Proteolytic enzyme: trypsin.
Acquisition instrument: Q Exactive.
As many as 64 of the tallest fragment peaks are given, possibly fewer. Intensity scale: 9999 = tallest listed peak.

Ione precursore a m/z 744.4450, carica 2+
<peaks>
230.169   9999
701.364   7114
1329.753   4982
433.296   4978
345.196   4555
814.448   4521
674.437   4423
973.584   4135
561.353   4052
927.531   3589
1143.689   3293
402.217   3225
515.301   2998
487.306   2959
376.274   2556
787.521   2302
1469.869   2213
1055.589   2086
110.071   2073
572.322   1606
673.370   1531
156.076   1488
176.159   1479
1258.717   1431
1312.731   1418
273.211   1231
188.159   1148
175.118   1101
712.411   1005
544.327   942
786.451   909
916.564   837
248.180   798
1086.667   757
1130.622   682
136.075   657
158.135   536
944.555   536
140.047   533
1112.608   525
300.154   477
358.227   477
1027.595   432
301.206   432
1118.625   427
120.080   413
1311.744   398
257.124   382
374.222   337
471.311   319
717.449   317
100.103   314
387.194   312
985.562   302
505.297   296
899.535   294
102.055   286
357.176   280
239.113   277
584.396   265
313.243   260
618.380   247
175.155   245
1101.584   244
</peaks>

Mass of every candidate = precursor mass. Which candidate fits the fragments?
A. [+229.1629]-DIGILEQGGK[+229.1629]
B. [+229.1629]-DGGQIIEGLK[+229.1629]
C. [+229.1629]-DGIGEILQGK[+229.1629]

Select C ([+229.1629]-DGIGEILQGK[+229.1629]). Count of matched b and y ions: 10 for A, 6 for B and 18 for C.

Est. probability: 0.99
Identified fragments: {"376.274": "y1", "433.296": "y2", "561.353": "y3", "674.437": "y4", "787.521": "y5", "916.564": "y6", "973.584": "y7", "1086.667": "y8", "1143.689": "y9", "345.196": "b1", "402.217": "b2", "515.301": "b3", "572.322": "b4", "701.364": "b5", "814.448": "b6", "927.531": "b7", "1055.589": "b8", "1112.608": "b9", "544.327": "y3-NH3", "899.535": "y6-NH3", "374.222": "a2", "673.370": "a5", "786.451": "a6", "1027.595": "a8", "300.154": "internal IGE", "357.176": "internal GIGE", "102.055": "imm(E)", "230.169": "intact tag"}